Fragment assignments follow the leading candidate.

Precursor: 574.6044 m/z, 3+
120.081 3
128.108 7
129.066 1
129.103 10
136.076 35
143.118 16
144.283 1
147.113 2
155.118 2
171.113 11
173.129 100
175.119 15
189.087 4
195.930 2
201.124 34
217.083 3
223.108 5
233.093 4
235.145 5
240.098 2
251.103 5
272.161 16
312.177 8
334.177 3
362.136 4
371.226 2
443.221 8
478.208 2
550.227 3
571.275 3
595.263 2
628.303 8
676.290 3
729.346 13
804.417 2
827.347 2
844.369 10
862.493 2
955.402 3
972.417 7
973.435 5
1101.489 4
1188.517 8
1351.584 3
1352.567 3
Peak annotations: 136.076: immonium Y, 143.118: internal VA-CO, 171.113: internal VA, 173.129: a2, 175.119: y1, 189.087: internal SE-CO, 201.124: b2, 217.083: internal SE, 223.108: internal YS-CO, 233.093: internal YS-H2O, 251.103: internal YS, 272.161: b3, 312.177: y2, 334.177: internal AVY, 371.226: b4, 443.221: y3, 478.208: y8-NH3²⁺, 571.275: y4, 628.303: y5, 676.290: y11²⁺, 729.346: y6, 827.347: y7-NH3, 844.369: y7, 955.402: y8-NH3, 972.417: y8, 1101.489: y9, 1188.517: y10, 1351.584: y11
Suggested sequence: TVAVYSEQDTGQMHR (0.99)
Elemental formula: C71H112N22O26S; Share of listed intensity explained: 86%; Bond coverage: 13 of 14; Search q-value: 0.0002; Precursor neutral mass: 1720.791 Da; Order taken from the database: T1-V2

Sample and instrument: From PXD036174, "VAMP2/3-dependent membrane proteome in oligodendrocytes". The sample is from Mus musculus. Conditions of this sample: material: primary oligodendrocytes, cultured; genotype: iBot;Cnp-Cre (oligodendrocyte botulinum toxin, VAMP2/3 inactivated); time: 5 days differentiation; medium: DMEM-SATO differentiation medium with T3; extract: streptavidin pulldown of surface-biotinylated proteins. The enzyme used for digestion was trypsin. These spectra were measured on Q Exactive HF.